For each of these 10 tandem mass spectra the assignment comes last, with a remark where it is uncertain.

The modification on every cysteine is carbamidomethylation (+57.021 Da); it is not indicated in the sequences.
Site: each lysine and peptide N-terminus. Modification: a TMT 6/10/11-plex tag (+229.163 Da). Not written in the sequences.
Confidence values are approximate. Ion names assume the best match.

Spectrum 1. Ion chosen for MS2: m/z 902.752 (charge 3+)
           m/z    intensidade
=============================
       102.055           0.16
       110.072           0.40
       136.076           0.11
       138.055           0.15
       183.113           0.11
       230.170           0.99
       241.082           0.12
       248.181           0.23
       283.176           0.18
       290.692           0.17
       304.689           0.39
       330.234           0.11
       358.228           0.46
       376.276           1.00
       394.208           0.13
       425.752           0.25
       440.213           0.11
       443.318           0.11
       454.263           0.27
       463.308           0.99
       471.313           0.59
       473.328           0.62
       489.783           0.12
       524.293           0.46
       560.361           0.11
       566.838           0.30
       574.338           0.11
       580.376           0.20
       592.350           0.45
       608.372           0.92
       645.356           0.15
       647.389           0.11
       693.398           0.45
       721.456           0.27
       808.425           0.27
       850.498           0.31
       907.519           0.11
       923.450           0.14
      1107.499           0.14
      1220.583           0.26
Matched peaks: no assignments
Candidate sequences: not identified
Observed mass: 2705.234 Da

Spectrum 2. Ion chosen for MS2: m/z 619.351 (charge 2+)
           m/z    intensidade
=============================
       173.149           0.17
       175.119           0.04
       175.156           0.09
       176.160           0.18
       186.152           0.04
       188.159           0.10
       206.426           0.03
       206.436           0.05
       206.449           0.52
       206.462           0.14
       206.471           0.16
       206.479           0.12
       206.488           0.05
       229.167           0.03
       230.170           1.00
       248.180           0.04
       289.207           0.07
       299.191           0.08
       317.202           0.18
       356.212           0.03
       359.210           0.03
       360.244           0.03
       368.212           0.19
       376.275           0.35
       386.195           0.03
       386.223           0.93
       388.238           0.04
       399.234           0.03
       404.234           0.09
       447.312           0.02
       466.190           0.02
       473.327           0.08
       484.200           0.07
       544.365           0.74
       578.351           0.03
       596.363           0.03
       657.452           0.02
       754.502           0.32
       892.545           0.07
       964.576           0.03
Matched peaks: 376.275 is y1+ +K, 447.312 is y2+ +A, 544.365 is y3+ +P, 657.452 is y4+ +L, 754.502 is y5+ +P, 317.202 is b1+ +S, 484.200 is b2+ +S[Phospho], 386.223 is b2-H3PO4+, 466.190 is b2-H2O+, 596.363 is b4-H3PO4+, 289.207 is a1+, 230.170 is whole tag
Candidate sequences:
#1 SS[Phospho]PLPAK (prob. 95%)
Modified residues: phosphorylation on S2
Calculated monoisotopic mass: 1236.6885 Da
Observed mass: 1236.687 Da
Residues the ladder does not order: none

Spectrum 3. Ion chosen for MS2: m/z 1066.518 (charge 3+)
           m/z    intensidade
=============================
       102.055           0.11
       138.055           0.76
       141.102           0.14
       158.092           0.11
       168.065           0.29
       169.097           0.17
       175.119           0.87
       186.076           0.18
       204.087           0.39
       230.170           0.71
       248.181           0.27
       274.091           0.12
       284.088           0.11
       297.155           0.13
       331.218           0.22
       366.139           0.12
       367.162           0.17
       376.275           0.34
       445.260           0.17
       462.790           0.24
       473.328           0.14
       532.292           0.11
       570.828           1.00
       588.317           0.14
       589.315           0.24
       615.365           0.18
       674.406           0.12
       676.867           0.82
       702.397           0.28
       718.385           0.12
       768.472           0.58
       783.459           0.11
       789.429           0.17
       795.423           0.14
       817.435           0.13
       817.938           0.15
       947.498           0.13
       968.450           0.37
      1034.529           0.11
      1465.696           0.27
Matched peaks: no assignments
Candidate sequences: unidentified
Observed mass: 3196.532 Da

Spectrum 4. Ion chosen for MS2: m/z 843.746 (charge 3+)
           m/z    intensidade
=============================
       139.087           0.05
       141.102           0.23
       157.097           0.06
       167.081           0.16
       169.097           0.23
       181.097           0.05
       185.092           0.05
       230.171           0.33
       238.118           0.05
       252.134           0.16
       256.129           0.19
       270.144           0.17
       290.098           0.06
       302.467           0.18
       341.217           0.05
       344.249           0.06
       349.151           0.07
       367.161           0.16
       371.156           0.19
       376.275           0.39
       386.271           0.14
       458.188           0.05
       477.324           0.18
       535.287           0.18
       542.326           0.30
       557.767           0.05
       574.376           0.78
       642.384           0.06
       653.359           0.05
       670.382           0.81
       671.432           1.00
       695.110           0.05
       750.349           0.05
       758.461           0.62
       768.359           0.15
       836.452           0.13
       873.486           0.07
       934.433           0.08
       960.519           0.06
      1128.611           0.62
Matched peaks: no assignments
Candidate sequences: no confident match
Observed mass: 2528.216 Da

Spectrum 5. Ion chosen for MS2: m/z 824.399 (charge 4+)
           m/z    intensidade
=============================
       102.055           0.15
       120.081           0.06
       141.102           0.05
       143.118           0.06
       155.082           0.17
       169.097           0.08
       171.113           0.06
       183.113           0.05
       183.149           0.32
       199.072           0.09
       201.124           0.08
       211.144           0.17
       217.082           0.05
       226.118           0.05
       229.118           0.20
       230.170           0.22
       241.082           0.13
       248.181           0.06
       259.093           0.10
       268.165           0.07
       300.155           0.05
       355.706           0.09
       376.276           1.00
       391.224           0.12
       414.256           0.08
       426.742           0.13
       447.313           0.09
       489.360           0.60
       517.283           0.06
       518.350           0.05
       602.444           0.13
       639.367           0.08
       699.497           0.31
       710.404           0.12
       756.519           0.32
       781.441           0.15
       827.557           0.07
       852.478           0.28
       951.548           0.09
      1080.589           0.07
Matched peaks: no assignments
Candidate sequences: not identified
Observed mass: 3293.567 Da

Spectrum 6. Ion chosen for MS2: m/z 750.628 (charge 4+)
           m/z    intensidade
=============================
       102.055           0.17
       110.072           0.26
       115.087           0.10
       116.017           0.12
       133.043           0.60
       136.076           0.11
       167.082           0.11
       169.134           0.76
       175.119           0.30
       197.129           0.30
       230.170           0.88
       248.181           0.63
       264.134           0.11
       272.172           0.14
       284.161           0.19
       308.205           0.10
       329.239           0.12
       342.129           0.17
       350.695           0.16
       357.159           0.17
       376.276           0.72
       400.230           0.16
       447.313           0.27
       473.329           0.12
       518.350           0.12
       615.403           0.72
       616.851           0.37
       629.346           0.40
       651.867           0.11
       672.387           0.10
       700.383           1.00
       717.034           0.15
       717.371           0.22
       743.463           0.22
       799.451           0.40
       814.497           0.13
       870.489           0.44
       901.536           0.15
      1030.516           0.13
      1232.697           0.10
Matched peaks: no assignments
Candidate sequences: no reliable match
Observed mass: 2998.483 Da

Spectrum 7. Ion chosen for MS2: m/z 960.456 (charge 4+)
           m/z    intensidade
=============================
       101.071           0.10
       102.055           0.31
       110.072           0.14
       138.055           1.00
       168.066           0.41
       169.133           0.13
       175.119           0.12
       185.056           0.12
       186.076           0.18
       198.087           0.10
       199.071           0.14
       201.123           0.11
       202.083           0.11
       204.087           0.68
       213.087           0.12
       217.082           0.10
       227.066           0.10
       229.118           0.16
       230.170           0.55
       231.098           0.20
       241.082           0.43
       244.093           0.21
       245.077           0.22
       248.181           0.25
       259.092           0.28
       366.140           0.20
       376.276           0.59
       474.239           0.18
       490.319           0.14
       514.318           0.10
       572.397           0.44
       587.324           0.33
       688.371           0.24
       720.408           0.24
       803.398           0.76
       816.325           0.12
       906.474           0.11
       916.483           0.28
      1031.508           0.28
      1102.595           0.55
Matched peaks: no assignments
Candidate sequences: not identified
Observed mass: 3837.795 Da

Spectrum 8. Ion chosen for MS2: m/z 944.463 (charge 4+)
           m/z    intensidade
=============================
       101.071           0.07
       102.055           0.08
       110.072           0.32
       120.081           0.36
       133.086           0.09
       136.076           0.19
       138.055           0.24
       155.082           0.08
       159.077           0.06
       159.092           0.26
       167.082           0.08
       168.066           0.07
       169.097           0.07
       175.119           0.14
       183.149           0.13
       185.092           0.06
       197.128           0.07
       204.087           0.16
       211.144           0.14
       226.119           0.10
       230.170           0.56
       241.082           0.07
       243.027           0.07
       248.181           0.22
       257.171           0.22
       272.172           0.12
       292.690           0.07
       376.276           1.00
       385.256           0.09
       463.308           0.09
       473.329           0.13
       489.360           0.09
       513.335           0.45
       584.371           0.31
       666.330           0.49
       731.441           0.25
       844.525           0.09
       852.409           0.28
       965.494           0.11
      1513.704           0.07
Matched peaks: no assignments
Candidate sequences: unknown
Observed mass: 3773.823 Da

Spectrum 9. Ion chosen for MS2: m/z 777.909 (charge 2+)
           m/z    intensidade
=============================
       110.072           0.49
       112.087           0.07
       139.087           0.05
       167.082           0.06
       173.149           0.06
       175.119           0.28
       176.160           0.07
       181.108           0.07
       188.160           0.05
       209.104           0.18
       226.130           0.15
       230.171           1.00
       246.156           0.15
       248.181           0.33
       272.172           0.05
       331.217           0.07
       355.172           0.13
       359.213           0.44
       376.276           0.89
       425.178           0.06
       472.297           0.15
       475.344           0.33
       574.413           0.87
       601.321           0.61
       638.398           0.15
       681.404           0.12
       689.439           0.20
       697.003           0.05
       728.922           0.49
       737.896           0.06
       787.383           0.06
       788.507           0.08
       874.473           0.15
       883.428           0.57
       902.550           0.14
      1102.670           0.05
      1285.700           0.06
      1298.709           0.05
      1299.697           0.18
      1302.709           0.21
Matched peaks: no assignments
Candidate sequences: not identified
Observed mass: 1553.803 Da

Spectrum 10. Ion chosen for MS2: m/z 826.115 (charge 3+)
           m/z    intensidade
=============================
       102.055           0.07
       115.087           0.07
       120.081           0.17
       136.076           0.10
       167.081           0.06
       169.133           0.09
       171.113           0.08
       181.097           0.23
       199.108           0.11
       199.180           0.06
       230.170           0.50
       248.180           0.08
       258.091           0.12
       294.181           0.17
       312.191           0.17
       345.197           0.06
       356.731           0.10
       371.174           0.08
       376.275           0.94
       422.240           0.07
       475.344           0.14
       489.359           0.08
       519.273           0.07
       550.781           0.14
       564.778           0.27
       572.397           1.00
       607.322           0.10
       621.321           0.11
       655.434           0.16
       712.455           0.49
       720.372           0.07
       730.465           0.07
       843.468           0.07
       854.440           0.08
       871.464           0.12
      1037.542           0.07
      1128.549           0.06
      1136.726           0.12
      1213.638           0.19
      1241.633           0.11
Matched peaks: no assignments
Candidate sequences: no peptide assigned
Observed mass: 2475.323 Da

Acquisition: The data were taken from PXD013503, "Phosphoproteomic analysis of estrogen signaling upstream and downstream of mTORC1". Taxonomy: Homo sapiens. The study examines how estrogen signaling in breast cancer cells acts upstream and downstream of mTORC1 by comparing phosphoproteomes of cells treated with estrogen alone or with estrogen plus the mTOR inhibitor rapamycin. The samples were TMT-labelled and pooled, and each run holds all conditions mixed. Acquisition was done on Q Exactive.